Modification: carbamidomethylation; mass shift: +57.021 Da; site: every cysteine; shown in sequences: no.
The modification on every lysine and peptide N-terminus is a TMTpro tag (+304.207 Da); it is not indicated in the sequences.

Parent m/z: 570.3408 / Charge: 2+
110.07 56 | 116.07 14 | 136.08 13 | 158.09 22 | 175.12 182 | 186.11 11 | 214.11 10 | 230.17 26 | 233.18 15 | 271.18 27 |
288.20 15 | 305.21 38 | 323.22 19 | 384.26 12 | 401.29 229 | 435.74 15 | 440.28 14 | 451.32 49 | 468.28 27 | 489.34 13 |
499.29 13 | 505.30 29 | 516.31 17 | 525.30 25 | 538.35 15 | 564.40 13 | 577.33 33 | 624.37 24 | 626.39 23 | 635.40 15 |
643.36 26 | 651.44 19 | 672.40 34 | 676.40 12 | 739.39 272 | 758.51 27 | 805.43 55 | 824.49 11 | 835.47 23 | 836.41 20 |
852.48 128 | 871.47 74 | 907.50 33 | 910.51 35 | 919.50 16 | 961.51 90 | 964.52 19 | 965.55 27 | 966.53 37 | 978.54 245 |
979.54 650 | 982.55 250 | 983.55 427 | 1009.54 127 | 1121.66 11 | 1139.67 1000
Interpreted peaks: 175.12 [y1 +R] | 288.20 [y2 +I] | 401.29 [y3 +L] | 516.31 [y4 +D] | 672.40 [y6 +GV] | 468.28 [b1 +Y] | 525.30 [b2 +G] | 624.37 [b3 +V] | 739.39 [b4 +D] | 852.48 [b5 +L] | 158.09 [y1-NH3] | 271.18 [y2-NH3] | 384.26 [y3-NH3] | 499.29 [y4-NH3] | 440.28 [a1] | 824.49 [a5] | 1139.67 [p] | 136.08 [imm. Y] | 305.21 [whole tag]
Proposed peptides:
#1 YGVDLIR | 0.99
Mods: only the fixed ones
Elemental formula: C46[13C]7H87N11[15N]2O14
Calculated monoisotopic mass: 1138.6671 Da
Intensity explained: 45%
Cleavages seen: 6 of 6
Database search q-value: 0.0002
Protein: WD repeat-containing protein 82 (Wdr82, M0R565)
Location: 64-70
Taxon: Rattus norvegicus
Order not shown by the fragments: none

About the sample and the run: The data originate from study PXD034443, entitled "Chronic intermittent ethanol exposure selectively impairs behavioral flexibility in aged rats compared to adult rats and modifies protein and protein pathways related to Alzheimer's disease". The sample comes from Rattus norvegicus. The sample: material: hippocampus; time: aged (70 weeks old at start); tmt mix: ethanol gavage and water gavage rats; fraction: 4. The digestion used trypsin. These spectra were measured on Q Exactive HF.